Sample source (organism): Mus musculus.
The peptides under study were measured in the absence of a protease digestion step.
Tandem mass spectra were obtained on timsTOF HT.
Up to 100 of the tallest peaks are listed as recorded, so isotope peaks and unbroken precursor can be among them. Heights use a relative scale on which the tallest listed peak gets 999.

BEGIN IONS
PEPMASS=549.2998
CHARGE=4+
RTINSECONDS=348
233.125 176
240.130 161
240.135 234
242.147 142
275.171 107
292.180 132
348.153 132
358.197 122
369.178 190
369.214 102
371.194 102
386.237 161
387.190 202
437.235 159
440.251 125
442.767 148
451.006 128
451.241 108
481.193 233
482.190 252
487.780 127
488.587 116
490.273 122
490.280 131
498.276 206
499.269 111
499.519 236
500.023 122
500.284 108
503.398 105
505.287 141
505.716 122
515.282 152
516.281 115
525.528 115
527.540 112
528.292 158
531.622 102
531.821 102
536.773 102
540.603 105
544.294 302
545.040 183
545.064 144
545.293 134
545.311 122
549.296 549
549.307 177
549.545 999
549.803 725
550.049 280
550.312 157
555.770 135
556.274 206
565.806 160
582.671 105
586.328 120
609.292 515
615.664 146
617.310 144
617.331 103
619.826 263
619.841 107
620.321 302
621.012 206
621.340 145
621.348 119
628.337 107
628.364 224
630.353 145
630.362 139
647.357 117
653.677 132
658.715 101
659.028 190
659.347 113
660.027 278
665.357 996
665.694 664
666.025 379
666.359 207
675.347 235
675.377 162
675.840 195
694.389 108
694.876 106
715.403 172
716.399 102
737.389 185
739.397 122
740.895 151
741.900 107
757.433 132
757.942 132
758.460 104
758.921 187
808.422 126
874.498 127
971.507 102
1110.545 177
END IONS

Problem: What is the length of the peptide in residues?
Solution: Peptide length = 19 residues.

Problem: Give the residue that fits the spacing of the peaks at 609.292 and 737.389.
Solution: Difference 128.097, in line with lysine (K) (residue mass 128.095).

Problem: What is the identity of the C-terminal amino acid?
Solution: That is aspartate (D).

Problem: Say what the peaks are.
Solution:
348.153: internal PYS
358.197: b6²⁺
369.178: internal EKE-H2O
371.194: internal EIQ
387.190: internal EKE
440.251: b4-H2O
481.193: y4
499.269: y17⁴⁺
499.519: y17⁴⁺ iso1
515.282: internal KEKE
527.540: y18⁴⁺
545.040: precursor-NH3⁴⁺
545.293: precursor-NH3⁴⁺ iso1
549.296: precursor⁴⁺
549.545: precursor⁴⁺ iso1
555.770: y10²⁺
586.328: b10²⁺
609.292: y5
619.826: y11²⁺
658.715: b17³⁺
665.357: y17³⁺
665.694: y17³⁺ iso1
666.025: y17³⁺ iso2
666.359: y17³⁺ iso3
675.347: y12-NH3²⁺
715.403: b6
716.399: b6 iso1
737.389: y6
808.422: y7
1110.545: y10

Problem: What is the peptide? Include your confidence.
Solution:
1. SIKEKEIQKSQSAKKPYSD [very high]